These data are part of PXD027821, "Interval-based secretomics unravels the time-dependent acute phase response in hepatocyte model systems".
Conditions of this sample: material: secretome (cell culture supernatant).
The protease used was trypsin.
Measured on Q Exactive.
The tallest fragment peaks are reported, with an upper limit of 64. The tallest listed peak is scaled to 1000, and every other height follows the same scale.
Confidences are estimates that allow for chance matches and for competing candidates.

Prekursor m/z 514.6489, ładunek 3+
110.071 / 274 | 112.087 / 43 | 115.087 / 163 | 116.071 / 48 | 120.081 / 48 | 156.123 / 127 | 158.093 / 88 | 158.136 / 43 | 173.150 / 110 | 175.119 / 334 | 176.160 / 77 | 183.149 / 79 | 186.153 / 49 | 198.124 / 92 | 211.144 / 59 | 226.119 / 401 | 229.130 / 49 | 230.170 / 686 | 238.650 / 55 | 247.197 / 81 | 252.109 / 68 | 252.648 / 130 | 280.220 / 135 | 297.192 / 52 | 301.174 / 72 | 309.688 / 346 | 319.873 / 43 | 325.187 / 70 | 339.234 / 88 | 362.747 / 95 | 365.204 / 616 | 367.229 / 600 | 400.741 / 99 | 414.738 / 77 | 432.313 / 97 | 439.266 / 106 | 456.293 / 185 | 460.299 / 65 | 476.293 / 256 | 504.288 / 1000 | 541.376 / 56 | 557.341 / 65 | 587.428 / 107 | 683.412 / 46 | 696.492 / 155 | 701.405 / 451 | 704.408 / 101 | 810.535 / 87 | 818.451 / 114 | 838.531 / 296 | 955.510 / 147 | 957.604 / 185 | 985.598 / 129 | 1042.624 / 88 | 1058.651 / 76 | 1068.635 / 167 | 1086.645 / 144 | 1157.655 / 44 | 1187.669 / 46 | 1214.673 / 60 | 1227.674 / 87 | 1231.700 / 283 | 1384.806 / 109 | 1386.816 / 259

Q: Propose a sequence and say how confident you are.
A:
#1 [+229.1629]-K[+229.1629]HNFTPLAR | 99%

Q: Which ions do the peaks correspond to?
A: immonium H (110.07); immonium R-NH3 (112.09); immonium F (120.08); y(1)-NH3 (158.09); y(1) (175.12); y(2)-NH3 (229.13); whole tag (230.17); b(2)++ (362.75); y(4)-NH3 (439.27); y(4) (456.29); y(5) (557.34); b(1) (587.43); a(2) (696.49); y(6) (704.41); a(3) (810.54); y(7) (818.45); b(3) (838.53); y(8) (955.51); a(4) (957.60); b(4) (985.60); a(5) (1058.65); b(5)-H2O (1068.64); b(5) (1086.65)

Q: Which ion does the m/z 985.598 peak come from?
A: For m/z 985.598, the assignment is b(4): the first 4 residues (KHNF), charge 1+.

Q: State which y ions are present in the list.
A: y1, y4, y5, y6, y7 and y8.